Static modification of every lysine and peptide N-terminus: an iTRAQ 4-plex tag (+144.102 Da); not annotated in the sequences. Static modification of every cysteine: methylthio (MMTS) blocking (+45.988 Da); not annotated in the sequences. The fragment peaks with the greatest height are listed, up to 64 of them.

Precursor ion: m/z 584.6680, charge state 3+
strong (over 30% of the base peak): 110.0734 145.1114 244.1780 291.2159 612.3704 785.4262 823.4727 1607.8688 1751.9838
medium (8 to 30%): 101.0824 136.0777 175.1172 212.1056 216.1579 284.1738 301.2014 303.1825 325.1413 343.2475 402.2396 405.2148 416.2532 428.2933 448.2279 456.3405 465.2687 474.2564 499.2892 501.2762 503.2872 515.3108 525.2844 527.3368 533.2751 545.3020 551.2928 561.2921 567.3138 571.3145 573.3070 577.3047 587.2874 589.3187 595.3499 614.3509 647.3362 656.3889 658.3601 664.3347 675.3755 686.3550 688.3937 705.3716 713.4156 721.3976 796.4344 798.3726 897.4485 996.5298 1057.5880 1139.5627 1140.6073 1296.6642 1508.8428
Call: VVIAMRDPNPLVAGR [confident, 99%]
Formula: C74[13C]3H134N23[15N]O20S
Precursor error: -10.0 ppm
Share of listed intensity explained: 27%
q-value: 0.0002
Explained peaks: 823.4727 is y8, 612.3704 is y6, 244.1780 is b1, 402.2396 is y4, 1508.8428 is y14, 175.1172 is y1, 343.2475 is b2, 705.3716 is y13^2+, 303.1825 is y3, 1296.6642 is y12, 1140.6073 is b9, 595.3499 is y6-NH3, 465.2687 is b7^2+

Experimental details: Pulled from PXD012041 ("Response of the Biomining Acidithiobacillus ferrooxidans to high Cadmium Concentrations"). The sample was sourced from Acidithiobacillus ferrooxidans ATCC 53993. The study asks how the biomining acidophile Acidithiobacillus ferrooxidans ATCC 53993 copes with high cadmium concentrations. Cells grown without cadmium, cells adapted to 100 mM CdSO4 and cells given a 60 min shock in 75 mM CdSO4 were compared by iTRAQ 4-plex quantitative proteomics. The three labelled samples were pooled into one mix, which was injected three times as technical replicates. Sample conditions: strain: ATCC 53993; material: cells; itraq mix: control (114), adapted to 100 mM CdSO4 (115), 60 min shock in 75 mM CdSO4 (116). Protein cleavage by trypsin. Acquisition instrument: TripleTOF 5600.